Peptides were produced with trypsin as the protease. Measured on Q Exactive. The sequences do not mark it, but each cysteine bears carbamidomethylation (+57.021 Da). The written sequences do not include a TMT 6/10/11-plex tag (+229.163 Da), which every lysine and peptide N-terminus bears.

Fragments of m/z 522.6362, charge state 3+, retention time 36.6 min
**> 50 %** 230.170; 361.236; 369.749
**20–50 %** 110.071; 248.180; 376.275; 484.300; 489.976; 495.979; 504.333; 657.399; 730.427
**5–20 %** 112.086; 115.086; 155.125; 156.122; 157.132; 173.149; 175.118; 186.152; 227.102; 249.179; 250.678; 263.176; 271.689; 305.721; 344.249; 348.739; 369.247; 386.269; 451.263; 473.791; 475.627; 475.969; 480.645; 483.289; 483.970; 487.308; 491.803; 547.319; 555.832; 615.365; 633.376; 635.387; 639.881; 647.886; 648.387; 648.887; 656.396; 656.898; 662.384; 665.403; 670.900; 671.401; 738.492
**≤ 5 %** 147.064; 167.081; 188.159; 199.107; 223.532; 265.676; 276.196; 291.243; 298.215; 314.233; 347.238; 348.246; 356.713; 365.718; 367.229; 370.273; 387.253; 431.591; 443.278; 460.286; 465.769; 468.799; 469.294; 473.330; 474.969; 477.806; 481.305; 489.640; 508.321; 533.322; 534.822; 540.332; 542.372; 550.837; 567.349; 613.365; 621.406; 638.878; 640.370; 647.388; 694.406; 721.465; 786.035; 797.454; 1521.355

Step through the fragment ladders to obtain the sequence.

Precursor m/z 522.6362, charge 3+, neutral mass 1564.887 Da.

y series from the C-terminal end, starting value H2O + H+ (19.018):
y1 376.275: +357.257 = K(+229.16)
y2 504.333: +128.058 = Q
y3 633.376: +129.043 = E
y4 730.427: +97.051 = P
End of the y ladder to MH+: 835.47 = a gap, not read here

Reading from the N-terminal end, the b series starts at a proton (1.007):
b1 386.269: +385.262 = R with the terminal +229.16
b2 542.372: +156.103 = R

The complement of y 730.427 lies 294.10 from b 542.372: a gap that fits F + M(+15.99), or M + Y (order open)

Sequence with mass gaps: RR[294.10]PEQK.

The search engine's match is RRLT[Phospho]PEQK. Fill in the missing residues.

- LT[Phospho]: calculated 294.098, observed 294.10
Calculated mass 1564.886 Da; observed 1564.887 Da.

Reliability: 99%
Annotation: 112.086 is immonium R-NH3 | 230.170 is tag ion | 263.176 is b2-NH3 2+ | 271.689 is b2 2+ | 356.713 is y4-H2O 2+ | 365.718 is y4 2+ | 369.749 is b4-H3PO4 2+ | 376.275 is y1 | 386.269 is b1 | 487.308 is y2-NH3 | 489.976 is precursor-H3PO4 3+ | 504.333 is y2 | 542.372 is b2 | 615.365 is y3-H2O | 633.376 is y3 | 730.427 is y4 | 738.492 is b4-H3PO4